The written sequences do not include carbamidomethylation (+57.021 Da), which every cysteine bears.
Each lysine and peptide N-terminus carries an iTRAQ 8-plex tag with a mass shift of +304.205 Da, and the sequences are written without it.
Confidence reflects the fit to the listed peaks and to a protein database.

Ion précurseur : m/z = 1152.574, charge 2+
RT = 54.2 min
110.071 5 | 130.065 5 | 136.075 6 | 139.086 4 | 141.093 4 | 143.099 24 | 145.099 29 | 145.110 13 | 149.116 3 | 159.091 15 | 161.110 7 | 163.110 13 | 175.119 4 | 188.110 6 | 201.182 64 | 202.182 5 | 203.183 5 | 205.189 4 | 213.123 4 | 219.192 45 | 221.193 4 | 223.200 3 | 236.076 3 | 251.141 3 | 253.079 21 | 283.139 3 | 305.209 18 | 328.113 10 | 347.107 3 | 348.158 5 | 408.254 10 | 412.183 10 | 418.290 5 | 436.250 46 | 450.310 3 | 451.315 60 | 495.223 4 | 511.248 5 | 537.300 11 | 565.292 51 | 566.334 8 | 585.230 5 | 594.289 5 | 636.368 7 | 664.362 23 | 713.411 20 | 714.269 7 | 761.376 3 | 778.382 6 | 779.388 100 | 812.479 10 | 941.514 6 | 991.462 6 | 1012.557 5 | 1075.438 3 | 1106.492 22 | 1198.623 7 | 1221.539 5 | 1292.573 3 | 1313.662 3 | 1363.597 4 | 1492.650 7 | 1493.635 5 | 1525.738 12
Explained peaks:
451.315: y(1) +K
713.411: y(3) +FD
812.479: y(4) +V
941.514: y(5) +E
1012.557: y(6) +A
1198.623: y(7) +W
1313.662: y(8) +D
1525.738: y(10) +PD
436.250: b(1) +M
565.292: b(2) +E
664.362: b(3) +V
779.388: b(4) +D
991.462: b(6) +PD
1106.492: b(7) +D
1292.573: b(8) +W
1363.597: b(9) +A
1492.650: b(10) +E
761.376: b(4)-H2O
408.254: a(1)
537.300: a(2)
636.368: a(3)
328.113: int. DPD
585.230: int. PDDWA
714.269: int. PDDWAE
159.091: imm. W
305.209: tag ion
Best match: MEVDPDDWAEVFDK (confidence 99%)
Modifications: only the fixed ones | Molecular formula: C89[13C]14H154N22[15N]2O33S | Share of listed intensity explained: 57% | Cleavages seen: 11 of 13 | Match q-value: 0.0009 | Protein match: Putative serine/threonine-protein phosphatase 6 regulatory subunit 3 isoform X1 (C7M84_021486, A0A3R7PVR4) | Location: 557-570 | Taxon: Penaeus vannamei | Measured neutral mass: 2303.133 Da | Residues whose order the peaks leave open: P5-D6, F12-D13

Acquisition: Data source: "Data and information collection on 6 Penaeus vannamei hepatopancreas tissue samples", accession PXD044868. Organism(s): Penaeus vannamei. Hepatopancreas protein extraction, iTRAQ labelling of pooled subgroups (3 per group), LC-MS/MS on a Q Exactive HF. Proteins were proteolysed with trypsin. The experiment used Q Exactive HF as its mass spectrometer.